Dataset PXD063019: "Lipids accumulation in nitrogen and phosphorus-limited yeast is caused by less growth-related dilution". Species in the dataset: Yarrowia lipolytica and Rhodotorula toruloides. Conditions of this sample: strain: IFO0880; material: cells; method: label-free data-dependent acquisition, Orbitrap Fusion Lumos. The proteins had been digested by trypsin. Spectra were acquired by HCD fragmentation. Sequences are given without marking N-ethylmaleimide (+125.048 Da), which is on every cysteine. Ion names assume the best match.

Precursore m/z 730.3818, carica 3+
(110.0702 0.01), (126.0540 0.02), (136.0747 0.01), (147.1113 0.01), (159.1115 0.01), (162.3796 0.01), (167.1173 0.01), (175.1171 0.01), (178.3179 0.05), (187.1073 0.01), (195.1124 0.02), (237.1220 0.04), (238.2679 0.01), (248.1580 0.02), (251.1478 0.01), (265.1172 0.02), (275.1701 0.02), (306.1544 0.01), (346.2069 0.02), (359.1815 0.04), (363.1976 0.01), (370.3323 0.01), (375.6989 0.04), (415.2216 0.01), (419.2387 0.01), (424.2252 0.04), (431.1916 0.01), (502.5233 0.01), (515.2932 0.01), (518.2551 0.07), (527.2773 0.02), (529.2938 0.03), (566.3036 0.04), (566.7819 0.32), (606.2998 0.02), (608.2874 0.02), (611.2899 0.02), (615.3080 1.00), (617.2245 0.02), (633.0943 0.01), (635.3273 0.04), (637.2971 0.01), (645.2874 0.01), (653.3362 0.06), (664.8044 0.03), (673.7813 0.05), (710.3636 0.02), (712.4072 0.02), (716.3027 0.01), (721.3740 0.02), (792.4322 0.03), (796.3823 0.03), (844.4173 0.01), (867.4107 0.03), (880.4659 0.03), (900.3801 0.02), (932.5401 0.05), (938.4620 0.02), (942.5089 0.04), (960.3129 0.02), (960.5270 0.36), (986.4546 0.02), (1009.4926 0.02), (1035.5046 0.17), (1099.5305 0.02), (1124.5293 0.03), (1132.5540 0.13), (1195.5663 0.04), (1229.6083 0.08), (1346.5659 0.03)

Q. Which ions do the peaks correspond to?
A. 175.12 y1 +R | 363.20 y3 +TS | 796.38 y8 | 867.41 y9 +A | 1035.50 y11 +PA | 518.26 y11^2 | 1132.55 y12 +P | 566.78 y12^2 | 1229.61 y13 +P | 615.31 y13^2 | 306.15 b3 +APH | 419.24 b4 +L | 566.30 b5 +F | 653.34 b6 +S | 375.70 b7^2 +P | 424.23 b8^2 +P | 960.53 b9 +I | 529.29 b10^2 +P | 606.30 y13-18^2 | 635.33 b6-18 | 415.22 b8-18^2 | 167.12 int(PP-28) | 195.11 int(PP) | 251.15 int(HL) | 110.07 imm(H)

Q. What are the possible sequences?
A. APHLFSPPIPPPAASTSASTSR, 99%

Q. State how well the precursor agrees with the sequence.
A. Compared with the calculated m/z (730.3832), the error amounts to -1.9 ppm.

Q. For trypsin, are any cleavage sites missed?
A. No missed sites.

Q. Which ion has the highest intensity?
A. m/z: 615.3080 | Ion: y13^2 | Description: the last 13 residues (PPPAASTSASTSR), charge 2+